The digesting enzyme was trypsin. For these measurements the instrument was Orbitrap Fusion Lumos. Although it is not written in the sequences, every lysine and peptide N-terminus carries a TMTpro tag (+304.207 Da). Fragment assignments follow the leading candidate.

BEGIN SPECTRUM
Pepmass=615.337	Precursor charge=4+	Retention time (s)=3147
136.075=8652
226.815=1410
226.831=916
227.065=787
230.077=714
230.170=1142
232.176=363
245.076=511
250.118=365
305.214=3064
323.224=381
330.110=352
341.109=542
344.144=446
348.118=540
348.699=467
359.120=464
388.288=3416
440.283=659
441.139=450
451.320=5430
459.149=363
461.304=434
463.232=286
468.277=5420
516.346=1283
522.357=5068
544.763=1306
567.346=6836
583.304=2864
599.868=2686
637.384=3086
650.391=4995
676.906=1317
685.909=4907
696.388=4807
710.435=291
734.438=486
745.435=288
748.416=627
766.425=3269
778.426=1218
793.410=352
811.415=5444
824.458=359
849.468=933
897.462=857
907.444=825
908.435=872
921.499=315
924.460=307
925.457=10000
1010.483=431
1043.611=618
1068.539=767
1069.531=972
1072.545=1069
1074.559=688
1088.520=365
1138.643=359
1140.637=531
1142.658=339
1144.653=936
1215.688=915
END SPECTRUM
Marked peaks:
  925.457 b5
  136.075 imm Y
  567.346 b2
  811.415 b4
  451.320 y1
  468.277 b1
  522.357 y2
  650.391 y6(2+)
  685.909 y7(2+)
  696.388 b3
  766.425 y4
  637.384 y3
  305.214 intact tag
  599.868 y5(2+)
  676.906 y7-H2O(2+)
  778.426 int TKED
  908.435 b5-NH3
  897.462 a5
  907.444 b5-H2O
  227.065 int ED-H2O
  230.077 int DN
  440.283 a1
  748.416 y4-H2O
  341.109 int EDN-H2O
  245.076 int ED
  734.438 int ATKE
  359.120 int EDN
  344.144 int VED
  1088.520 b6
  824.458 y9(2+)
  793.410 b4-H2O
Sequences that fit:
  YVEDNYATKEDAK (98%)
Modifications: only the fixed ones
Elemental formula: C91[13C]21H175N19[15N]6O35
Calculated monoisotopic mass: 2457.3209 Da
Explained intensity: 77%
Bonds covered: 12 of 12
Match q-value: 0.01
Order taken from the database: none